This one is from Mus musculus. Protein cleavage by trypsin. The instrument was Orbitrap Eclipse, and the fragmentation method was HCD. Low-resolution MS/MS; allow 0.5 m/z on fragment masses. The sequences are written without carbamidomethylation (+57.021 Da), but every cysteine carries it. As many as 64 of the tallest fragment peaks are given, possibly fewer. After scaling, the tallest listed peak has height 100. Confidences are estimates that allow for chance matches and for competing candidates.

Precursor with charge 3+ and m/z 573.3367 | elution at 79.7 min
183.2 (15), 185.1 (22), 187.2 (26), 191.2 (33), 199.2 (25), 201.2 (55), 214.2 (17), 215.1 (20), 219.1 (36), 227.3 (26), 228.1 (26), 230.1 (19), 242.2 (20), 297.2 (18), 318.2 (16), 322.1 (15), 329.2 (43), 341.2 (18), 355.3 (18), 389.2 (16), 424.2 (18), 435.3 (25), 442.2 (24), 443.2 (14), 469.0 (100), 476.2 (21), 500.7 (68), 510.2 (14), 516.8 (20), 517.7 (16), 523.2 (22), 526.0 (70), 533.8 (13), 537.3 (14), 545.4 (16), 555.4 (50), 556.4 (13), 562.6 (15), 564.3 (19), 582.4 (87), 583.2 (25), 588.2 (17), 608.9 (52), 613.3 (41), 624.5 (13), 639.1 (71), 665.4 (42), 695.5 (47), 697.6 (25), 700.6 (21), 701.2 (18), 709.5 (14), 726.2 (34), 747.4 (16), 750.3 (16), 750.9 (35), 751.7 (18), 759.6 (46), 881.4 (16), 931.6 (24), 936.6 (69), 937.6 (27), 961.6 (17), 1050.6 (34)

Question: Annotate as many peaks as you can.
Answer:
y10++: 469.0
y12++: 582.4
y13++: 639.1
y11++: 526.0
y10+: 936.6
b2+: 201.2
b5+: 555.4
y14++: 695.5
y15++: 759.6
b3+: 329.2
y7+: 613.3
y11+: 1050.6
y10+ M+1: 937.6
b4+: 442.2
y6+: 476.2
b4-H2O+: 424.2
b2-H2O+: 183.2
b5-H2O+: 537.3
b5+ M+1: 556.4

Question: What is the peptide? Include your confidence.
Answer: SLQLLLNPLLHGGASGK (0.99)

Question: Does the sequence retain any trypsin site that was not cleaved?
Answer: Missed cleavages: none.

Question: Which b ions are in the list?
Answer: b2, b3, b4 and b5.